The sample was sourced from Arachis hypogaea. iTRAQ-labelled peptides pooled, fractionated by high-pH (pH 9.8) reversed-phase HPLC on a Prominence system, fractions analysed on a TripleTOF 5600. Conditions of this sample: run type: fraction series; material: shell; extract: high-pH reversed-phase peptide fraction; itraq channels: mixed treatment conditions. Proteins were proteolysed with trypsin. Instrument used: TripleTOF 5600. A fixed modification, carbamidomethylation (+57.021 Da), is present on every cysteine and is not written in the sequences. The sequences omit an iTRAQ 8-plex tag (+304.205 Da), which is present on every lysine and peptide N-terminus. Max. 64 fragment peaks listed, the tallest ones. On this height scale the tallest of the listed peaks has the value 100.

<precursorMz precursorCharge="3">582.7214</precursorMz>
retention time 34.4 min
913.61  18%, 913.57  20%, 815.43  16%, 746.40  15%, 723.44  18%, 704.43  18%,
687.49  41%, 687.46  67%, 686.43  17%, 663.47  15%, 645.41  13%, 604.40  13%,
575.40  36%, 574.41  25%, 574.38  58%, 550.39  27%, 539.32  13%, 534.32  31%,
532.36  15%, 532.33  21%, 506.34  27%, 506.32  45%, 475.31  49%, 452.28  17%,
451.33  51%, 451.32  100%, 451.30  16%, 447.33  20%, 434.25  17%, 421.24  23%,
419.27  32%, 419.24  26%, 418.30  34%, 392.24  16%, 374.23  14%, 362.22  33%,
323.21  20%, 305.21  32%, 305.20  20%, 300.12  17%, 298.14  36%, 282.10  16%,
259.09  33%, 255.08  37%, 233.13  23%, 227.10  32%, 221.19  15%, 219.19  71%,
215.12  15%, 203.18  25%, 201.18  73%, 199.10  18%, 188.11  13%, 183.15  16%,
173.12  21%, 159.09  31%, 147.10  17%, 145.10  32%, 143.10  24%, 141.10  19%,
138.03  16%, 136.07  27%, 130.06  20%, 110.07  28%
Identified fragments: y1 +K (451.32), y2 +V (550.39), y3 +L (663.47), b2 +GL (475.31), b3 +V (574.38), b4 +L (687.46), b6 +PE (913.57), a2 (447.33)
Match: GLVLPEAVLVK
Assignment confidence: very high, 99%
Modifications: only the fixed ones; Calculated mass: 1745.1276 Da; Backbone bonds with an ion: 7 of 10; Residues the ladder does not order: G1-L2, P5-E6, A7-V8